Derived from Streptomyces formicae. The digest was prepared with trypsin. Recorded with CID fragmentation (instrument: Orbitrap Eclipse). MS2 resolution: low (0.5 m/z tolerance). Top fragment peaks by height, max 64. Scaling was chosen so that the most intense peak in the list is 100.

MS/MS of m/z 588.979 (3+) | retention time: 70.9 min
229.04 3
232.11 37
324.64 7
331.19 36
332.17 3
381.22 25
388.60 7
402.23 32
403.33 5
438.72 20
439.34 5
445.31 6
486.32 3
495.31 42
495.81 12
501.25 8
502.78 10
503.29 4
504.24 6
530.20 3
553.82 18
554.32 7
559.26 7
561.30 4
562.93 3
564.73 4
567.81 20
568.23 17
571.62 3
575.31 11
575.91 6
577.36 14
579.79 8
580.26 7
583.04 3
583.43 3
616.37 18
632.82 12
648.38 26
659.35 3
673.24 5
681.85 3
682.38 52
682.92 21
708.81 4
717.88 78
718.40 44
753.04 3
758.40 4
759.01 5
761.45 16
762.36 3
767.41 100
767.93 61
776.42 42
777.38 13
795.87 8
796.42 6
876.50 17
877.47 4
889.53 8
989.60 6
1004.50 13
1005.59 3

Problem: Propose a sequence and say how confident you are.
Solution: [TMTpro]-GGSAAIDLC[Carbamidomethyl]DVAVGR - 99%

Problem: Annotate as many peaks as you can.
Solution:
ion	m/z
y2	232.11
y3	331.19
b6++	381.22
y4	402.23
y4 isotope	403.33
b7++	438.72
y8++	445.31
b8-H2O++	486.32
b8++	495.31
y5	501.25
y9++	502.78
b9++	575.31
b4	577.36
y6	616.37
b10++	632.82
b5	648.38
b11++	682.38
b12++	717.88
b6	761.45
b6 isotope	762.36
b13++	767.41
y7	776.42
y7 isotope	777.38
b7	876.50
b7 isotope	877.47
y8	889.53
b8	989.60
y9	1004.50
y9 isotope	1005.59

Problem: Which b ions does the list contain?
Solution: b4, b5, b6, b7, b8, b9, b10, b11, b12 and b13.

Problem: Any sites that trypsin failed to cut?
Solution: No missed cleavages.